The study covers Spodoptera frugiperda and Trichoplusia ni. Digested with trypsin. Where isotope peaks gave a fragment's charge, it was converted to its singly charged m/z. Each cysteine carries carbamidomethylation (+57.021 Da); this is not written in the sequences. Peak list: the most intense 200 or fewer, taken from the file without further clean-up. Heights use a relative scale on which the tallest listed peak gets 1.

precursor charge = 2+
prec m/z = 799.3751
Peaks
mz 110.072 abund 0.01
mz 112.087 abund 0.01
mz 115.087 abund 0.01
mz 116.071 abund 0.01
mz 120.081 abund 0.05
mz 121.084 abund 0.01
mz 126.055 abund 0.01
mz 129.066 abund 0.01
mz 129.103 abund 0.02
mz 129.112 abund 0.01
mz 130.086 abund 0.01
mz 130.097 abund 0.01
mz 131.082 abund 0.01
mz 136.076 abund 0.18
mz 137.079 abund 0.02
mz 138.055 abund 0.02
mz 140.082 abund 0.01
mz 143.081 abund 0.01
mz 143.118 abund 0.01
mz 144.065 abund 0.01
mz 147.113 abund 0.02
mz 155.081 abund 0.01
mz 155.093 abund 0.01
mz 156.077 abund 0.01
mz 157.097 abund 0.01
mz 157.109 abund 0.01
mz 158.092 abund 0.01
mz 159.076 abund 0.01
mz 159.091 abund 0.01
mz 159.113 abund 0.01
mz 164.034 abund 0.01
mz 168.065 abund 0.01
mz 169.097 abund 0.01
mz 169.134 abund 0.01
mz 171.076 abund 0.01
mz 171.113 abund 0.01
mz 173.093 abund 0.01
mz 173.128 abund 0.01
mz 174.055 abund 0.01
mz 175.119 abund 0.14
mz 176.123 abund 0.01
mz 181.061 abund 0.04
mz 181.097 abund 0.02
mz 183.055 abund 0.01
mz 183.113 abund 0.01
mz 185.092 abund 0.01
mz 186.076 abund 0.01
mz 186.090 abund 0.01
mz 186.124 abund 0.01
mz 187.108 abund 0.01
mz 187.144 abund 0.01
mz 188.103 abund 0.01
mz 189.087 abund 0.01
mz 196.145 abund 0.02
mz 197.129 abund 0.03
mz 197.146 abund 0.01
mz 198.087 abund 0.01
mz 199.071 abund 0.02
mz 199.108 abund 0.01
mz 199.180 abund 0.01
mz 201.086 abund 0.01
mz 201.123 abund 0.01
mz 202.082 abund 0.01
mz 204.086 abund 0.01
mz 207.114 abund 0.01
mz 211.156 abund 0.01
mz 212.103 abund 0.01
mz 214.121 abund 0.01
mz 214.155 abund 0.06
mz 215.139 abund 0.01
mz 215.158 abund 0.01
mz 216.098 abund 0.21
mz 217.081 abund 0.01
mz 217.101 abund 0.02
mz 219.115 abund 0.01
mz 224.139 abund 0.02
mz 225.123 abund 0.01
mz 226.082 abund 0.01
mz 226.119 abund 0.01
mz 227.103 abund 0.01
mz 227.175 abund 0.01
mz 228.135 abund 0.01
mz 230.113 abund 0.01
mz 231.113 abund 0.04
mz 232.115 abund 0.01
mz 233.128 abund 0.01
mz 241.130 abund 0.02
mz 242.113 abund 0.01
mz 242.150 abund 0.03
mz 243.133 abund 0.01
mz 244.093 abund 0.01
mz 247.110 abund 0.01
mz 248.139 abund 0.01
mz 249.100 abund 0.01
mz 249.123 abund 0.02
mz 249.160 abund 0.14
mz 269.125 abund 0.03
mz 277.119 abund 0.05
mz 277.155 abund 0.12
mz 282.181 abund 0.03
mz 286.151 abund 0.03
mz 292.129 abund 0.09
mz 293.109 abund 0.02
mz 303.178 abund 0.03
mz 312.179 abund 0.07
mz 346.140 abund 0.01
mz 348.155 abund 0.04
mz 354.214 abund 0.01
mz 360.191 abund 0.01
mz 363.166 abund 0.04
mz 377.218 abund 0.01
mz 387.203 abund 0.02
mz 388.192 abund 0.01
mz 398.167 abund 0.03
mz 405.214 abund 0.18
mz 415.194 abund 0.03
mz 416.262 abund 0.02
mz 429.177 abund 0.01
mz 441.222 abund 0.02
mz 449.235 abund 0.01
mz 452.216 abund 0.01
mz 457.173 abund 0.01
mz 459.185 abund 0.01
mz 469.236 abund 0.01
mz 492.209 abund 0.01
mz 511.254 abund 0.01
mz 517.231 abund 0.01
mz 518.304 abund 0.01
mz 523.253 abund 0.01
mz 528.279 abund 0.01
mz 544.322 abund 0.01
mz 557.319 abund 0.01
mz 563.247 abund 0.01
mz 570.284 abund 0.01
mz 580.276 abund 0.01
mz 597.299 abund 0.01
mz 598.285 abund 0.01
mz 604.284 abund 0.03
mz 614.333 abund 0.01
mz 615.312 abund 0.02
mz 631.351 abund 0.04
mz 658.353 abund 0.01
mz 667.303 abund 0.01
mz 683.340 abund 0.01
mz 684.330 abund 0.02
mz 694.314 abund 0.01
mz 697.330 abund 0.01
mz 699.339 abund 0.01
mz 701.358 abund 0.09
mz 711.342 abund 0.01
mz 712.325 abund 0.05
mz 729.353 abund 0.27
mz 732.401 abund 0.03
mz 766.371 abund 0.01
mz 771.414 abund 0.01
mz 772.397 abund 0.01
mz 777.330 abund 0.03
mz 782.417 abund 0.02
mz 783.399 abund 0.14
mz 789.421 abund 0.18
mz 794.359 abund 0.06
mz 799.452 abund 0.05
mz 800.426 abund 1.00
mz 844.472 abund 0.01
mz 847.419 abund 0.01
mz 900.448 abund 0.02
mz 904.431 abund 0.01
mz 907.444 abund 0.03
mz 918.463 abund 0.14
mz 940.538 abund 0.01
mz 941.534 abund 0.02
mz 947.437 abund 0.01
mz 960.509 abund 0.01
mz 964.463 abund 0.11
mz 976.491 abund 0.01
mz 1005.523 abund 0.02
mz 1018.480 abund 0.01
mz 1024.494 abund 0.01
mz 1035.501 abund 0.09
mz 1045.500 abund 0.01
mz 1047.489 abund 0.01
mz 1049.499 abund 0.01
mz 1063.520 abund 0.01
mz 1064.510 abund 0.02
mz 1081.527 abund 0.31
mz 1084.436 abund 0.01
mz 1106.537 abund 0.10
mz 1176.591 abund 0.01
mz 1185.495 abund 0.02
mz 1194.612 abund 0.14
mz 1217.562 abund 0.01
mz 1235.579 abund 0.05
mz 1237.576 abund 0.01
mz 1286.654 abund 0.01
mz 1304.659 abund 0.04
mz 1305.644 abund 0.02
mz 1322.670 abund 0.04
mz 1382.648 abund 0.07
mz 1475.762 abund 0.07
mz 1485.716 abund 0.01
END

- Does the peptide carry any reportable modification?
  Yes, list oxidation to kynurenine on W9.

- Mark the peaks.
  immonium H 110.072; immonium R-NH3 112.087; immonium F 120.081; immonium F 13C 121.084; immonium R 129.112; immonium Y 136.076; immonium Y 13C 137.079; y1-H2O 157.109; y1-NH3 158.092; immonium W 159.091; y1 175.119; y1 13C 176.123; a2 188.103; b2-H2O 198.087; b2-NH3 199.071; b2 216.098; b2 13C 217.101; internal AGI 242.150; y2 312.179; b3-NH3 346.140; internal FEA 348.155; b3 363.166; y3 441.222; b4 492.209; b5 563.247; y4 604.284; b12 2+ 712.325; y5-NH3 777.330; y5 794.359; y6 907.444; y7-NH3 947.437; y7 964.463; y8-NH3 1018.480; y8 1035.501; y9 1106.537; y10-H2O 1217.562; y10 1235.579; y11 1382.648

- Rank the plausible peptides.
  SQFEAAGIW[Trp->Kynurenin]YEHR - probable, 90%

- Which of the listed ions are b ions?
  b2, b3, b4, b5 and b12.

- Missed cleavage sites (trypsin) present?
  None present.